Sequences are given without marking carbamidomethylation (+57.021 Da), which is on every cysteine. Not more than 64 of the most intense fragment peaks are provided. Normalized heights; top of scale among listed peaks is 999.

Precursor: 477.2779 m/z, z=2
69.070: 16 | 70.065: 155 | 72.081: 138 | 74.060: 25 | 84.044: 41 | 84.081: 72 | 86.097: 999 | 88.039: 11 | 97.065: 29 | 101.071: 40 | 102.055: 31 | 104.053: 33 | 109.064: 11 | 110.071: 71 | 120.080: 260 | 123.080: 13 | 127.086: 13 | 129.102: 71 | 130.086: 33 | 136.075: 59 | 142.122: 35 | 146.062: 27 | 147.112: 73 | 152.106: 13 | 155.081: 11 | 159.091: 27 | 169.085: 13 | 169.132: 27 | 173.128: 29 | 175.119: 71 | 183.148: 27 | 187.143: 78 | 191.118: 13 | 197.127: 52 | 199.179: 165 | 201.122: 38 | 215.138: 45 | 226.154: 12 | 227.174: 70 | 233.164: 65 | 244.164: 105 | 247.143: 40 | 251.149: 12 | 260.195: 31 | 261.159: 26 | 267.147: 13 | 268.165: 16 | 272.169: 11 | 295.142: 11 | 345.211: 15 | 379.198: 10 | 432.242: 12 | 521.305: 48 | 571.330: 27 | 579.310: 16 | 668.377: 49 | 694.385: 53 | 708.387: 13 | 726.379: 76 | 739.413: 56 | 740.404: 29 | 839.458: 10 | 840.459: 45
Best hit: LTAFGGFLK
P(correct): 0.99
Modified residues: none
Elemental formula: C47H72N10O11
Precursor mass error: +3.2 ppm
Matched intensity: 53%
Bonds covered: 6 of 8
Neutral mass: 952.541 Da
Order not shown by the fragments: G5-F7
Peak annotations:
y1 147.11
y2 260.20
y5 521.31
y5 2+ 261.16
y6 668.38
y7 739.41
y8 840.46
b2 215.14
y1-H2O 129.10
y1-NH3 130.09
b2-H2O 197.13
b3-H2O 268.17
a2 187.14
imm T 74.06
imm K-NH3 84.08
imm L/I 86.10
imm F 120.08

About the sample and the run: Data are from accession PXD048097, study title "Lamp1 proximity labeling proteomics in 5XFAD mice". The sample was sourced from Mus musculus. Sample conditions: treatment: proximity labeling with Lamp1 bait. Proteins were proteolysed with trypsin. Mass spectrometer Q Exactive, fragmentation HCD.